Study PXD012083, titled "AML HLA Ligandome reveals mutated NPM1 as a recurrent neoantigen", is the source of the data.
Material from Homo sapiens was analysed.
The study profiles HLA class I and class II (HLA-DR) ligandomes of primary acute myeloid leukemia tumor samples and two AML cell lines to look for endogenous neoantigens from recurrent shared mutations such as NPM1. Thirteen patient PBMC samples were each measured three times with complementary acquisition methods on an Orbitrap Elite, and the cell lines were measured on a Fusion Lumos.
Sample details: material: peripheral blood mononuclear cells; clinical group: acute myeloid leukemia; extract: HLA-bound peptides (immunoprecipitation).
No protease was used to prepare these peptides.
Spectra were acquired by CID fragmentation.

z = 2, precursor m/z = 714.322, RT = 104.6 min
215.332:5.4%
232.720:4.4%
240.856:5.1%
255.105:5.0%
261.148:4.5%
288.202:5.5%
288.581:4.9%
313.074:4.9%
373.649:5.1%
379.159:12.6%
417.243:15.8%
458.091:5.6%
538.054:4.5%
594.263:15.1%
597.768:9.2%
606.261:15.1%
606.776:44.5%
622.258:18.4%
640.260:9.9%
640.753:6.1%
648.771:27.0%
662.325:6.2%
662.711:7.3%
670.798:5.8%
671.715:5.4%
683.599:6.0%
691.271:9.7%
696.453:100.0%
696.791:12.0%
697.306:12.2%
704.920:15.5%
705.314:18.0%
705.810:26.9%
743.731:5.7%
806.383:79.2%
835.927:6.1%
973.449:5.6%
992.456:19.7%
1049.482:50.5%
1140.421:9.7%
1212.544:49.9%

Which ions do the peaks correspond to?
y2 +RI	288.20
y3 +E	417.24
y5 +NM	662.33
y7 +SG	806.38
y8 +W	992.46
y9 +G	1049.48
y10 +Y	1212.54
y10^2+	606.78
y11^2+ +Q	670.80
b3 +SQY	379.16
b5 +GW	622.26
b10	1140.42
b11^2+ +R	648.77
y10-H2O^2+	597.77
b6-H2O	691.27
b11-NH3^2+	640.26
a5	594.26
prec-H2O^2+	705.31
prec-NH3^2+	705.81

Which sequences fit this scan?
SQYGWSGNMERI (0.99)